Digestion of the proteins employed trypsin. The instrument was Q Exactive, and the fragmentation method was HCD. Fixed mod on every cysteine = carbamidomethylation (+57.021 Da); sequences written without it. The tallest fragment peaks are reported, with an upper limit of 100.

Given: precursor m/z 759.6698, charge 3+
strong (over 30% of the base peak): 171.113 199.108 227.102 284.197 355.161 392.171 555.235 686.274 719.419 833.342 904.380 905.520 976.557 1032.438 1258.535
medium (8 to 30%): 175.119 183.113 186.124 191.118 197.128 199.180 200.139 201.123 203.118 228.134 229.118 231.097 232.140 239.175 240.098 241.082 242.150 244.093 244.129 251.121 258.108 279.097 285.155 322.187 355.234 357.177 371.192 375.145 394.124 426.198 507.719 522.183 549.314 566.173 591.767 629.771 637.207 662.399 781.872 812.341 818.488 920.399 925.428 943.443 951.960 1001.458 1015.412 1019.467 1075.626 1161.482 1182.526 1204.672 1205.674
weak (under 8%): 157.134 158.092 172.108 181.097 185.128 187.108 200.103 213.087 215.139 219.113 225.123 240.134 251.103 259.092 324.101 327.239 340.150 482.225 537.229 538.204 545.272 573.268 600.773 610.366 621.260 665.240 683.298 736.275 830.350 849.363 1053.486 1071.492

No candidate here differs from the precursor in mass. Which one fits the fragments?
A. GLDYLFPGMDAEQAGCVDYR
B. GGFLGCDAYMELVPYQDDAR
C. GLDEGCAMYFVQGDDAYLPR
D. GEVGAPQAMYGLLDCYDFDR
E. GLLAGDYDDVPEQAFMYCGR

Option E.

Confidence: almost certain
Interpreted peaks:
175.12: y1+
232.14: y2+
392.17: y3+
555.24: y4+
686.27: y5+
833.34: y6+
904.38: y7+
1032.44: y8+
1161.48: y9+
1258.54: y10+
629.77: y10++
171.11: b2+
284.20: b3+
355.23: b4+
920.40: b9+
1019.47: b10+
158.09: y1-NH3+
375.15: y3-NH3+
538.20: y4-NH3+
1015.41: y8-NH3+
621.26: y10-NH3++
1001.46: b10-H2O+
327.24: a4+
242.15: int LAG
244.09: int AGD
355.16: int PEQ
357.18: int LAGD
394.12: int DYD
426.20: int PEQA
573.27: int PEQAF
Looks chimeric with: EEGKEQELQEVASVGINLFR, 3+, precursor 759.06. Ions: b2+ 259.09, y2+ 322.19, y4+ 549.31, y5+ 662.40, y6+ 719.42, y7+ 818.49, b7+ 830.35, y8+ 905.52, y9+ 976.56, b9+ 1071.49, y10+ 1075.63, y11+ 1204.67